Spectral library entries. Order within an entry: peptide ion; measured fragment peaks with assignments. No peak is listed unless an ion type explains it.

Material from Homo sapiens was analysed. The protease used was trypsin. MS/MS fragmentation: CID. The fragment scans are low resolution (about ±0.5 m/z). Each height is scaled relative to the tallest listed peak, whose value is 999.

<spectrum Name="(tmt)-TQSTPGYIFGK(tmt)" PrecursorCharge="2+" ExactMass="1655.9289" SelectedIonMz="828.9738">
<mz_array>1326.64 1309.75 1225.63 1224.62 1199.65 1198.63 1112.57 1111.58 1078.53 1077.54 1011.71 1010.54 965.53 964.49 936.45 913.58 820.19 783.36 716.35 693.44 648.42 647.37 629.27 619.41 581.29 580.35 546.32 518.42 459.35 433.36 376.36 331.26</mz_array>
<intensity_array>75 60 71 121 67 145 53 136 60 120 313 999 77 192 64 59 421 59 52 168 78 400 112 167 62 251 208 51 95 159 69 58</intensity_array>
<assignment>"y10" "y10-NH3" "b9 isotope" "b9" "y9 isotope" "y9" "y8 isotope" "y8" "b8 isotope" "b8" "y7 isotope" "y7" "b7 isotope" "b7" "a7" "y6" "parent-H2O 2+" "b6-H2O" "a5" "y4" "b4 isotope" "b4" "b4-H2O" "a4" "y3 isotope" "y3" "b3" "a3" "b2" "y2" "y1" "b1"</assignment>
</spectrum>
Conf.: 99%